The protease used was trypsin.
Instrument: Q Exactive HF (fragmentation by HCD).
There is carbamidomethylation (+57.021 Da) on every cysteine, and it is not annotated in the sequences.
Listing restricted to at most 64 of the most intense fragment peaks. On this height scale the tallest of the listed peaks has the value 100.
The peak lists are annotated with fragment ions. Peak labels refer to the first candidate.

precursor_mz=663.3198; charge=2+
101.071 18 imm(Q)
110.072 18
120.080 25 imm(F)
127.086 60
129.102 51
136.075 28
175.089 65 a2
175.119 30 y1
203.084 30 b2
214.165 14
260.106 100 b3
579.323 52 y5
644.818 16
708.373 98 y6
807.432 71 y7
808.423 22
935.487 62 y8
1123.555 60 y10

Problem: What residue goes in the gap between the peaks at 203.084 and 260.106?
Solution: The step is 57.022; glycine (G) has residue mass 57.021 and matches it.

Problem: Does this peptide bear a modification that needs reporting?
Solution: The answer is no.

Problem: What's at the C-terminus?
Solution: That is arginine (R).

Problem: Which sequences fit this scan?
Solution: AMGMQVEGTFVR
Match probability: 99%
Could also be: none

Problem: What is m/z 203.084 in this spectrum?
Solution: At m/z 203.084 the ion is b2, which denotes the first 2 residues (AM), charge 1+.

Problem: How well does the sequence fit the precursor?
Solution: The mass error is -1.3 ppm, as the calculated m/z is 663.3207.

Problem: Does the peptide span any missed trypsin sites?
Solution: Missed cleavages: none.